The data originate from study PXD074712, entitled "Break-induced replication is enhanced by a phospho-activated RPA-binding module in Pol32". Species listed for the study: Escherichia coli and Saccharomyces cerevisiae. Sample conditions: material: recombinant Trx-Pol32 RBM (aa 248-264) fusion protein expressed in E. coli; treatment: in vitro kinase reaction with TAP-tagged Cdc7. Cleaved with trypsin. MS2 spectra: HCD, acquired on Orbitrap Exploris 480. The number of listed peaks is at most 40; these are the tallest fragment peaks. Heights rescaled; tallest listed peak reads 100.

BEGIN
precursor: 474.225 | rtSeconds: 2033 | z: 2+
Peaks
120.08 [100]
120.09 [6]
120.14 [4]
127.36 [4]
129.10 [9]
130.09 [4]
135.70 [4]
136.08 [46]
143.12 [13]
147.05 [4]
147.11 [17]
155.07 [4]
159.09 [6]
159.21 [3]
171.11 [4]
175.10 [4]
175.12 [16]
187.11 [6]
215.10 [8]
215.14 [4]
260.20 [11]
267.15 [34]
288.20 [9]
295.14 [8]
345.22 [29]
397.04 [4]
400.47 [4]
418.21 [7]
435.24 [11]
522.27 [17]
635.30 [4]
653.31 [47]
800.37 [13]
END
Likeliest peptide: FFMSPYR 99%
Mods: none
Chemical formula: C46H62N10O10S
Backbone bonds with an ion: 5 of 6
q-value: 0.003
Protein: Isochorismate synthase EntC (entC, P0AEJ3)
Position in protein: 22-28
Species: Escherichia coli
Cleavage: one end was not made by the enzyme
Residues whose order the peaks leave open: P5-Y6
Assignments: {"120.08": "imm(F)", "136.08": "imm(Y)", "175.12": "y1", "267.15": "a2", "295.14": "b2", "418.21": "y3-NH3", "435.24": "y3", "522.27": "y4", "635.30": "y5-H2O", "653.31": "y5", "800.37": "y6"}